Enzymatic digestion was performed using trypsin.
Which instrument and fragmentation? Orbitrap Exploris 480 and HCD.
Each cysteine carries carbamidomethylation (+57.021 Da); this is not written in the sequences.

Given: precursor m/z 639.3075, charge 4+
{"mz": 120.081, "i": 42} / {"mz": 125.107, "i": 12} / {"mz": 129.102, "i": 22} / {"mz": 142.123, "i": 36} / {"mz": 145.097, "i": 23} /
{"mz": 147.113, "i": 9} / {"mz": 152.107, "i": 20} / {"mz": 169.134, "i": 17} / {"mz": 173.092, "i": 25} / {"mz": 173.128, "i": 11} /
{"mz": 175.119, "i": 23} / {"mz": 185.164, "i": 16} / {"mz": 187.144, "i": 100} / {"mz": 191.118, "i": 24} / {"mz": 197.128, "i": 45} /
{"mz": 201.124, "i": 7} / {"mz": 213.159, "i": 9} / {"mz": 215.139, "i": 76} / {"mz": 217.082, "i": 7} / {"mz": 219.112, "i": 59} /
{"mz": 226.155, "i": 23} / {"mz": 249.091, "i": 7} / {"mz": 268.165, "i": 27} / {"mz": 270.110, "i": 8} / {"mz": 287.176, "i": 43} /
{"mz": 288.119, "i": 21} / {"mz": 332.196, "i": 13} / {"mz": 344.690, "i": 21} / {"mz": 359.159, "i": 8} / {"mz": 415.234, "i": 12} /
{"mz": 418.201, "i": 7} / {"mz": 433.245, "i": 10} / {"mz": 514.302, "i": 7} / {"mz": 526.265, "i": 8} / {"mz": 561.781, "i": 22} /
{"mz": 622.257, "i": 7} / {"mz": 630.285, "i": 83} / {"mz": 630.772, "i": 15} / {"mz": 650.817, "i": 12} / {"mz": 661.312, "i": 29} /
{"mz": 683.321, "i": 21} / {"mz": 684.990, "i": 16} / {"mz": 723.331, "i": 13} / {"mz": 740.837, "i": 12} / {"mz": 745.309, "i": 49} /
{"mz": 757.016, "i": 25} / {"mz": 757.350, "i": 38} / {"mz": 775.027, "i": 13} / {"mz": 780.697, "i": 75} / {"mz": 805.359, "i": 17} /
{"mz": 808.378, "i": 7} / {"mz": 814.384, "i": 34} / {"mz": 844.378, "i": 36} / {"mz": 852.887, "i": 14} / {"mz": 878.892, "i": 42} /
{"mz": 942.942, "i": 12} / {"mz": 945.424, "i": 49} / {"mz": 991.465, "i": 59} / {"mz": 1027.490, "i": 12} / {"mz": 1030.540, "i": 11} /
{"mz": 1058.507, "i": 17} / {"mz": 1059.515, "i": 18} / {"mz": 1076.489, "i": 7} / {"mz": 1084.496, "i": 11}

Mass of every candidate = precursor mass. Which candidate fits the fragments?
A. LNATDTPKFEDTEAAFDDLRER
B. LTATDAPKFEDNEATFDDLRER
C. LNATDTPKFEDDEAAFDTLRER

B, LTATDAPKFEDNEATFDDLRER. Matched b and y ions by option: 4 for A, 19 for B and 3 for C.

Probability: 0.99
Assigned peaks: 120.081 = immonium F, 145.097 = int TA-CO, 173.092 = int TA, 175.119 = y1, 187.144 = a2, 197.128 = b2-H2O, 215.139 = b2, 217.082 = int TD, 226.155 = int PK, 268.165 = b3-H2O, 270.110 = int ATD-H2O, 287.176 = y4²⁺, 288.119 = int ATD, 344.690 = y5²⁺, 359.159 = int ATDA, 526.265 = y8²⁺, 561.781 = y9²⁺, 661.312 = y16³⁺, 683.321 = y11²⁺, 684.990 = y17³⁺, 723.331 = y18³⁺, 740.837 = y12²⁺, 757.016 = y19³⁺, 757.350 = y19³⁺ 13C, 780.697 = y20³⁺, 805.359 = y13²⁺, 814.384 = y21³⁺, 878.892 = y14²⁺, 942.942 = y15²⁺, 991.465 = y16²⁺, 1084.496 = y18²⁺
Another precursor seems to contribute: FALTVDPDNER, 2+, precursor 638.81. Ions: 219.112 = b2, 332.196 = b3, 418.201 = y3, 433.245 = b4, 630.285 = y5, 745.309 = y6, 844.378 = y7, 945.424 = y8, 1058.507 = y9